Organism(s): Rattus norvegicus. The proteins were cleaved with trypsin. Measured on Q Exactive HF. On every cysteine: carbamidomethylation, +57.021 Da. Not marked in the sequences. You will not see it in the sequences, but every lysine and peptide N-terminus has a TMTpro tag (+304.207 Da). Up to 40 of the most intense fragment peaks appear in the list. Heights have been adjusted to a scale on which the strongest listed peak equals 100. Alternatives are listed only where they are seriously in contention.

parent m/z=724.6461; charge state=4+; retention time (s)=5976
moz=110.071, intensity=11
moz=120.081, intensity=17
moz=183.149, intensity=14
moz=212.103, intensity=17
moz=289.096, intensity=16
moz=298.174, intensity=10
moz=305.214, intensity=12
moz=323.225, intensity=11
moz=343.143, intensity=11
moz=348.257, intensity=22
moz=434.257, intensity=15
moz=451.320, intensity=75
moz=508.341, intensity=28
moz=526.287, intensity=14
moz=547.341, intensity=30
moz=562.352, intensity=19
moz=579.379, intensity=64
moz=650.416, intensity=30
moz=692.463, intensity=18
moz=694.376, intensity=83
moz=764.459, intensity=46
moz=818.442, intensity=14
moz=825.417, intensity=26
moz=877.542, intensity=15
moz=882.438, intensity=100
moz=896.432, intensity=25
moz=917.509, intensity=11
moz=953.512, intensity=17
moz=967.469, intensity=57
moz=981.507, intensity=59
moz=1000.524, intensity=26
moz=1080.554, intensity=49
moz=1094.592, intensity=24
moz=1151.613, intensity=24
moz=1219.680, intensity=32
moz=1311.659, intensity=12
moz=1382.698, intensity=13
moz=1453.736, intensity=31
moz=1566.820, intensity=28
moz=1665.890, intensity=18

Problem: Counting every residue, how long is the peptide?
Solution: It contains 21 residues.

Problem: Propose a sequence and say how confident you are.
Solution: ELM[Oxidation]MGVLGPLSIDPNMLNAQK [firm]

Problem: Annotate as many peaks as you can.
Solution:
- 451.320: y1 +K
- 579.379: y2 +Q
- 650.416: y3 +A
- 764.459: y4 +N
- 877.542: y5 +L
- 1219.680: y8 +PNM
- 434.257: b1 +E
- 547.341: b2 +L
- 694.376: b3 +M[Oxidation]
- 825.417: b4 +M
- 882.438: b5 +G
- 981.507: b6 +V
- 1094.592: b7 +L
- 1151.613: b8 +G
- 562.352: y2-NH3
- 818.442: b5-CH4SO
- 917.509: b6-CH4SO
- 953.512: a6
- 212.103: internal PN
- 298.174: internal PLS
- 343.143: internal PNM
- 526.287: internal PLSID
- 305.214: tag ion
Probably co-isolated: EEAFDAICQLIAGK, charge 3, m/z 725.07; its peaks: y2 508.341, y4 692.463, b5 896.432, b6 967.469, b7 1080.554